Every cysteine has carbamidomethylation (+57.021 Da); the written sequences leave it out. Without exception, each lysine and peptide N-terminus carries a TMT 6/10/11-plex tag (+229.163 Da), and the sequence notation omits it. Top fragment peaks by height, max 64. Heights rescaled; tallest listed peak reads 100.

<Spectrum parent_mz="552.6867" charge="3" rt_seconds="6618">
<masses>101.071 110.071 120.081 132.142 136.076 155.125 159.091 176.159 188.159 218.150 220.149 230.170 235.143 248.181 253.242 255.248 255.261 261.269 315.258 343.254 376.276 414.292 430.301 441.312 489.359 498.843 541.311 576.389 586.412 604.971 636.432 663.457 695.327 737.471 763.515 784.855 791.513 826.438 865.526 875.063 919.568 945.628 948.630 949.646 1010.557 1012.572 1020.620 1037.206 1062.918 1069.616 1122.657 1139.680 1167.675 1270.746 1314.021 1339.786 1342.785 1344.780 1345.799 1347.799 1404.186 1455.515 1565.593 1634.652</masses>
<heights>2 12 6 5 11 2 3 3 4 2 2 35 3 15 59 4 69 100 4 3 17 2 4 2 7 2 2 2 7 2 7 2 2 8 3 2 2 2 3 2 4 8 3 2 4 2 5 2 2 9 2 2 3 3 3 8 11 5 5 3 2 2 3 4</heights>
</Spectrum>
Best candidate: KGFQTFIK (90%)
Modified residues: only the fixed ones; Chemical formula: C71[13C]12H133N14[15N]3O17; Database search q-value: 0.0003; Protein: Translationally-controlled tumor protein homolog (TCTP, G9G141); Precursor neutral mass: 1655.038 Da
Peaks accounted for: 101.07 is imm. Q, 120.08 is imm. F, 230.17 is intact tag, 376.28 is y1, 489.36 is y2, 636.43 is y3, 737.47 is y4, 763.52 is a3, 791.51 is b3, 865.53 is y5, 919.57 is b4, 1020.62 is b5, 1069.62 is y7, 1167.68 is b6

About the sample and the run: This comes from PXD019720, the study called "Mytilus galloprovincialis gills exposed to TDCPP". Sample from Mytilus galloprovincialis. Recorded for this sample: run type: fraction series; material: gills; mixed conditions: control, solvent control (acetone) and TDCPP 10 µg/L at 7 and 28 days; extract: high pH reversed-phase peptide fraction; fraction: fraction 8. The digesting enzyme was trypsin. What were the spectra measured on? LTQ Orbitrap Elite.